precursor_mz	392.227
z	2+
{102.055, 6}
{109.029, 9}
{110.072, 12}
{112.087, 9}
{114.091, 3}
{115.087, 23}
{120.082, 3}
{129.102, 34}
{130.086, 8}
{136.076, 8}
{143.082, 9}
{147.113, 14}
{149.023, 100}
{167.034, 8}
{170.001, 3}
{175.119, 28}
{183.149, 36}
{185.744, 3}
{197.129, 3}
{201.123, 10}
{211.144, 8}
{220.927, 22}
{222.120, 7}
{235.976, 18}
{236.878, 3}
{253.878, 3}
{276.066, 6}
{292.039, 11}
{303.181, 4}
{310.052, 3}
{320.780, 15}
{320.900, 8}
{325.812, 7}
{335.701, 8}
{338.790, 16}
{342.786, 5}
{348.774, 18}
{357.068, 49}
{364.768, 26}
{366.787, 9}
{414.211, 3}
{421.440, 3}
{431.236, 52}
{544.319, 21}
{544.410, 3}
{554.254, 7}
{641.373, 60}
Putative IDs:
1. AAPIQQR, 0.98
Chemical formula: C33H58N12O10
Calculated monoisotopic mass: 782.4399 Da
Explained intensity: 29%
Bonds covered: 5 of 6
Measured neutral mass: 782.439 Da
Interpreted peaks: 112.087 = Imm-R-NH3, 115.087 = a2, 143.082 = b2, 175.119 = y1, 303.181 = y2, 414.211 = y3-NH3, 431.236 = y3, 544.319 = y4, 641.373 = y5

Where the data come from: Enzyme: trypsin. Instrument = Orbitrap Fusion. Fragment m/z values are singly charged equivalents where a charge could be assigned, and as recorded otherwise.